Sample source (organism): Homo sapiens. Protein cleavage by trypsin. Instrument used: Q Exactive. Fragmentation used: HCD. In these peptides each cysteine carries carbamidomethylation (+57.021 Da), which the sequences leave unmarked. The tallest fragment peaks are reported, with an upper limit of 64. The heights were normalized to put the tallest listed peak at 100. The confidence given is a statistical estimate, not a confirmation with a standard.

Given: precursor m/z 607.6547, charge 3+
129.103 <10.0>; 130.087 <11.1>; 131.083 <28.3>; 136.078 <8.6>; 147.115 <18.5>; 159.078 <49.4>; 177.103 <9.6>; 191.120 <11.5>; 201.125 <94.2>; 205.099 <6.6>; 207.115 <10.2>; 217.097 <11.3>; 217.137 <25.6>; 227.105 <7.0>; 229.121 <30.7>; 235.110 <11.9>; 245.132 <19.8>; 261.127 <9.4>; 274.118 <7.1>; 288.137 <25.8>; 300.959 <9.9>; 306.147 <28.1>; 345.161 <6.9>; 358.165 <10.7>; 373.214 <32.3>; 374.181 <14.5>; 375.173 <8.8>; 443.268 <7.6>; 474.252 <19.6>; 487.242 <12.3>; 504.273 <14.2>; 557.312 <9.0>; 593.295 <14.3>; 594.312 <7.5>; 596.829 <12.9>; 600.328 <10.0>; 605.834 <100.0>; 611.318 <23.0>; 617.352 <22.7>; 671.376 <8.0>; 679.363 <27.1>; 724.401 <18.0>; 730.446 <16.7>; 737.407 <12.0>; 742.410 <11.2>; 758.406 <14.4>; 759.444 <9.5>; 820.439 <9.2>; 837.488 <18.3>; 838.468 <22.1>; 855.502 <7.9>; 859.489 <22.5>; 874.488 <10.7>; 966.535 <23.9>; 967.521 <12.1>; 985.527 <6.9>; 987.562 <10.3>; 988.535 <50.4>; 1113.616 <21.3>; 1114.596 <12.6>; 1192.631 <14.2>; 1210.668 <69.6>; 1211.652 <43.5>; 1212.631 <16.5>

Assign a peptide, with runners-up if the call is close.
{"TGFSAFPFELLHTPEK": "99%"}

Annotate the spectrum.
147.115,y1
373.214,y3
474.252,y4
611.318,y5
724.401,y6
837.488,y7
966.535,y8
1113.616,y9
557.312,y9²⁺
1210.668,y10
605.834,y10²⁺
679.363,y11²⁺
758.406,y13²⁺
159.078,b2
306.147,b3
129.103,y1-H2O
130.087,y1-NH3
229.121,y4-NH3²⁺
593.295,y5-H2O
1192.631,y10-H2O
596.829,y10-H2O²⁺
288.137,b3-H2O
375.173,b4-H2O
131.083,a2
177.103,internal GF-CO
205.099,internal GF
207.115,internal FS-CO
217.137,internal FP-CO
227.105,internal PE
235.110,internal FS
245.132,internal FP
737.407,internal PFELLH

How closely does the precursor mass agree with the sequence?
We calculate m/z 607.6454, so the error is +15.2 ppm.

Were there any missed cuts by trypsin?
None.

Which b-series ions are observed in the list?
b2 and b3.